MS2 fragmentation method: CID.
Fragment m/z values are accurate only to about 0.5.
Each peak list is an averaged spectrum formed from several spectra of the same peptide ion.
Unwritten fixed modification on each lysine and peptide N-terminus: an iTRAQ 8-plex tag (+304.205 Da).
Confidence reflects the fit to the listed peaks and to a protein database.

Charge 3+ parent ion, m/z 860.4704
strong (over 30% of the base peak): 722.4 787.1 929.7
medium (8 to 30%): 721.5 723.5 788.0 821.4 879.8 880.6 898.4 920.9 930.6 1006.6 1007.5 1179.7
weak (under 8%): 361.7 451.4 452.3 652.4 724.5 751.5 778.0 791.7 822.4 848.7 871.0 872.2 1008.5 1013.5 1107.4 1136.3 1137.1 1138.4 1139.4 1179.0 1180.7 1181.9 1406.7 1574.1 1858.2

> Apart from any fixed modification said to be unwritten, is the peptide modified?
No, there is none to report.

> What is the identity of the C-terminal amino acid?
Lysine, K.

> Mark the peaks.
361.7 (y4++), 451.4 (y1), 652.4 (b3), 721.5 (b11-H2O++), 722.4 (y4), 751.5 (b4), 778.0 (b12-H2O++), 787.1 (b12++), 821.4 (y5), 822.4 (y5 isotope), 871.0 (b13-H2O++), 879.8 (b13++), 898.4 (b5), 920.9 (b14-H2O++ or b14-NH3++), 929.7 (b14++), 1007.5 (y6), 1008.5 (y6 isotope), 1013.5 (b6)

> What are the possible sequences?
FTVVFDTGSSNLWVPSSK (prob. 0.99)

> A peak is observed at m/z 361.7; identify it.
That's y4++ at m/z 361.7, in other words the last 4 residues (PSSK), charge 2+.

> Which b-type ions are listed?
b3, b4, b5, b6, b12, b13 and b14.

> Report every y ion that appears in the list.
y1, y4, y5 and y6.